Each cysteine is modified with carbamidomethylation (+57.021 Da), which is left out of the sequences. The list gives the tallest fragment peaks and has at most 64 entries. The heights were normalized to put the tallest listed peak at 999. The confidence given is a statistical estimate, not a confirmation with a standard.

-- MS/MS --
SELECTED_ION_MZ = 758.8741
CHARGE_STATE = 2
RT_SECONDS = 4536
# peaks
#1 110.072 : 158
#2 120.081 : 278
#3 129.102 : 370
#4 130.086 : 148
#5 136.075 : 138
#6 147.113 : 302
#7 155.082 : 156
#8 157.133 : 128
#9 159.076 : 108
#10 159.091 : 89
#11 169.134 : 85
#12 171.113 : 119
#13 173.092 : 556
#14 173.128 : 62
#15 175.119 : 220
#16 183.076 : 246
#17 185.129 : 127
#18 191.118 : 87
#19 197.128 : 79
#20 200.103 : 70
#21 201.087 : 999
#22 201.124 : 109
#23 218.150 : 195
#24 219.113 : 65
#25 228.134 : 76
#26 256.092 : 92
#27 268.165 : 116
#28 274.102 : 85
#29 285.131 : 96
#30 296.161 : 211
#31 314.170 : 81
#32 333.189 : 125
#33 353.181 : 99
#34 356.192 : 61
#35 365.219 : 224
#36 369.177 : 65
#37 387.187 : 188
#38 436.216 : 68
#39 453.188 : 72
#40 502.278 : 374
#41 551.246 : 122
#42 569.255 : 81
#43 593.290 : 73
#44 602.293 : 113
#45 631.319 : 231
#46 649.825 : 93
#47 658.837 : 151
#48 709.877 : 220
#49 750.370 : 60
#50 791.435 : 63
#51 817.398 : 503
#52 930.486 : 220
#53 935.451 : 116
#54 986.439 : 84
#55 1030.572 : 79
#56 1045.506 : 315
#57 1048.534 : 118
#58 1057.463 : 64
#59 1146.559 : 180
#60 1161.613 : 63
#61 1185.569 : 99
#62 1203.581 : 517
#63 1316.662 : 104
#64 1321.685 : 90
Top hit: EALGTDIWEHFAK [0.99]
Molecular formula: C70H101N17O21; Monoisotopic mass: 1515.7358 Da; Mass error: -1.4 ppm; Source protein: O-methyltransferase family protein (MXAN_2296, Q1DA06); Species: Myxococcus xanthus; Stretches of unproven order: E1-A2
Interpreted peaks:
- imm. H, 110.07
- imm. F, 120.08
- y(1)-H2O, 129.10
- y(1)-NH3, 130.09
- y(1), 147.11
- int. AL-CO, 157.13
- int. GT, 159.08
- imm. W, 159.09
- int. LG, 171.11
- a(2), 173.09
- b(2)-H2O, 183.08
- int. AL, 185.13
- int. FA-CO, 191.12
- b(2), 201.09
- y(2)-NH3, 201.12
- y(2), 218.15
- int. FA, 219.11
- int. GTD-H2O, 256.09
- int. GTD, 274.10
- b(3)-H2O, 296.16
- b(3), 314.17
- b(4)-H2O, 353.18
- y(3), 365.22
- int. LGTD, 387.19
- int. WEH, 453.19
- y(4), 502.28
- b(6)-H2O, 569.26
- y(10)-H2O^2, 593.29
- y(10)^2, 602.29
- y(5), 631.32
- y(11)-H2O^2, 649.83
- y(11)^2, 658.84
- y(6), 817.40
- y(7), 930.49
- y(8), 1045.51
- y(9), 1146.56
- y(10)-H2O, 1185.57
- y(10), 1203.58
- y(11), 1316.66

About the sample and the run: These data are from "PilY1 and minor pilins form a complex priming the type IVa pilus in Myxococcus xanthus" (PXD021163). This sample is of Myxococcus xanthus DK 1622 origin. Sample details: strain: DK1622 derivative. The enzyme used for digestion was trypsin. What were the spectra measured on? Q Exactive.